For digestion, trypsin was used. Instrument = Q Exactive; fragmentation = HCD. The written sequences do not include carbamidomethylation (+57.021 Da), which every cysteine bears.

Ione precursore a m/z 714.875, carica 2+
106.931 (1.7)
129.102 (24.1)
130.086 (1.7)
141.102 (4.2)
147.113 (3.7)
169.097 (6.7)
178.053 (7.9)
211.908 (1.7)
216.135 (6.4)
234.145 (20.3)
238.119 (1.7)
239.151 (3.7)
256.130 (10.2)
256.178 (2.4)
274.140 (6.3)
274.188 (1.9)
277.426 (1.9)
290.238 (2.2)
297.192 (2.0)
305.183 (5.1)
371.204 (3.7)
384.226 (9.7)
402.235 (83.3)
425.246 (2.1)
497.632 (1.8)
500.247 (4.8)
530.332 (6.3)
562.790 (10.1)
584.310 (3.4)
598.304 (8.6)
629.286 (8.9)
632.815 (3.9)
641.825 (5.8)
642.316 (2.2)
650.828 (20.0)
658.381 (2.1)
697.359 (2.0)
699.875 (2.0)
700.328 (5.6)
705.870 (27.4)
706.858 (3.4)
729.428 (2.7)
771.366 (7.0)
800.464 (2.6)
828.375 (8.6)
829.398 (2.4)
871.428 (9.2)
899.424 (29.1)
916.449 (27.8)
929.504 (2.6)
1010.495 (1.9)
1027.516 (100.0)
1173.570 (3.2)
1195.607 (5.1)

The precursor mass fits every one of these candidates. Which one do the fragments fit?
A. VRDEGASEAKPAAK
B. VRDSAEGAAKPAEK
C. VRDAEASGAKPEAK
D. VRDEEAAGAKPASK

D; VRDEEAAGAKPASK.

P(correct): 99%
Assigned peaks: y1-H2O = 129.102 | y1-NH3 = 130.086 | internal-PA-CO = 141.102 | y1 = 147.113 | internal-PA = 169.097 | y2-H2O = 216.135 | y2 = 234.145 | internal-PAS-H2O = 238.119 | b2-NH3 = 239.151 | internal-PAS = 256.130 | b2 = 256.178 | internal-AKP = 297.192 | y3 = 305.183 | b3 = 371.204 | y4-H2O = 384.226 | y4 = 402.235 | b4 = 500.247 | y5 = 530.332 | b11^2+ = 562.790 | b12^2+ = 598.304 | b5 = 629.286 | b13-H2O^2+ = 632.815 | b13^2+ = 641.825 | y7 = 658.381 | b6 = 700.328 | prec-H2O^2+ = 705.870 | y8 = 729.428 | b7 = 771.366 | y9 = 800.464 | a9 = 871.428 | b9 = 899.424 | y10 = 929.504 | b10-NH3 = 1010.495 | b10 = 1027.516 | y12 = 1173.570 | b12 = 1195.607